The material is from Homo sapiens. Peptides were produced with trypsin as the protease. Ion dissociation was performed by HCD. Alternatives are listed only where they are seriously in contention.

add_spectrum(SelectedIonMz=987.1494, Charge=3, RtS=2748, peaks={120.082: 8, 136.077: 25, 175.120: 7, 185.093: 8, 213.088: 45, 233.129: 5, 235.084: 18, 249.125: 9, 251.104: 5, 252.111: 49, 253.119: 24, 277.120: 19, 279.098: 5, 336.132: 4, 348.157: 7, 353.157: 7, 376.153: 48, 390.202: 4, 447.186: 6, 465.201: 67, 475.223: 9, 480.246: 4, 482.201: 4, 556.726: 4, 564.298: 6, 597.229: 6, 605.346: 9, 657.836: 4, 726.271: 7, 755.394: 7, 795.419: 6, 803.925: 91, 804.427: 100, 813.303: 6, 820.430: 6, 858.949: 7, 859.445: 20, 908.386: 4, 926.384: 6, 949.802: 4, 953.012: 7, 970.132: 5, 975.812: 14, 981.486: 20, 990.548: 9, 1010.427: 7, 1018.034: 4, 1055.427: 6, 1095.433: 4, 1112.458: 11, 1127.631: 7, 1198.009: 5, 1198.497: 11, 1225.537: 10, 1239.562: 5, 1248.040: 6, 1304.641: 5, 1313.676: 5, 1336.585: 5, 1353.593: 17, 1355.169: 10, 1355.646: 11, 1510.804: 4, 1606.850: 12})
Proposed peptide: NHTEDESLEGIQPPVGEHGLNTPFSVR
P(correct): 99%
Theoretical neutral mass: 2958.4108 Da; Error: +5.3 ppm; Order taken from the database: N1-H2, P14-V15, G16-E17, G19-L20, N21-T22, P23-V26
Annotation: 175.120 -> y1 | 605.346 -> y5 | 820.430 -> y7 | 990.548 -> y9 | 564.298 -> y10^2 | 1313.676 -> y12 | 755.394 -> y14^2 | 1606.850 -> y15 | 803.925 -> y15^2 | 953.012 -> y18^2 | 252.111 -> b2 | 353.157 -> b3 | 482.201 -> b4 | 597.229 -> b5 | 726.271 -> b6 | 813.303 -> b7 | 926.384 -> b8 | 1055.427 -> b9 | 1112.458 -> b10 | 556.726 -> b10^2 | 1225.537 -> b11 | 1353.593 -> b12 | 795.419 -> y15-17^2 | 858.949 -> y16-18^2 | 859.445 -> y16-17^2 | 235.084 -> b2-17 | 336.132 -> b3-17 | 908.386 -> b8-18 | 1095.433 -> b10-17 | 1336.585 -> b12-17 | 981.486 -> prec-17^3 | 480.246 -> PPVGE internal | 120.082 -> immonium F | 804.427 -> y15^2 13C